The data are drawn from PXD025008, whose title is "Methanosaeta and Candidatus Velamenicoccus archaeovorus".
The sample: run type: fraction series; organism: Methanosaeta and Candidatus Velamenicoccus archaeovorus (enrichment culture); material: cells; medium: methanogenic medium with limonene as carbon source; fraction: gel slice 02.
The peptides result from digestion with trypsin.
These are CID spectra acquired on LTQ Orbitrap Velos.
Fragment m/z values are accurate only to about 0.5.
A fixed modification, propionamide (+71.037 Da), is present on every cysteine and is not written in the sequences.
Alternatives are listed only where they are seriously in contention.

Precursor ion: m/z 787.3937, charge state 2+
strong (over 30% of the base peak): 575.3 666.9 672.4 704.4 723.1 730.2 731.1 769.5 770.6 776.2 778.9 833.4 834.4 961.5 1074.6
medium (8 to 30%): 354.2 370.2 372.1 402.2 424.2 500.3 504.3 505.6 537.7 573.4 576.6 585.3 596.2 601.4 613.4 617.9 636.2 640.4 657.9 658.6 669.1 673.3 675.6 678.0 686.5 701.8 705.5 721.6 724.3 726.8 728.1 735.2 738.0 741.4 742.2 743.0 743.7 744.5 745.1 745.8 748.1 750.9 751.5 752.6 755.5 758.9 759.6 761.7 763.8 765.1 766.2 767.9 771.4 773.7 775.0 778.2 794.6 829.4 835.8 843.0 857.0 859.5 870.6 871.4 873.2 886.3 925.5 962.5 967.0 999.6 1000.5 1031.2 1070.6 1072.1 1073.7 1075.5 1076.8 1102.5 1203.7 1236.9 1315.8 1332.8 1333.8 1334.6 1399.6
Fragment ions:
354.2  b3-NH3
500.3  b4
504.3  y5
575.3  y6
596.2  b5-NH3
613.4  b5
666.9  y12++
704.4  y7
705.5  y7 M+1
741.4  b6
833.4  y8
834.4  y8 M+1
870.6  b7
961.5  y9
962.5  y9 M+1
999.6  b8
1000.5  b8 M+1
1070.6  b9
1074.6  y10
1075.5  y10 M+1
1203.7  y11
1332.8  y12
1399.6  b13
Best match: LQEELKEEAGSGQR
How sure: secure
Runners-up: none close
Elemental formula: C64H108N20O26
Monoisotopic mass: 1572.7744 Da
Intensity explained: 32%
Bonds covered: 9 of 13
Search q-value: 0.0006
Residues whose order the peaks leave open: L1-Q2, G10-Q13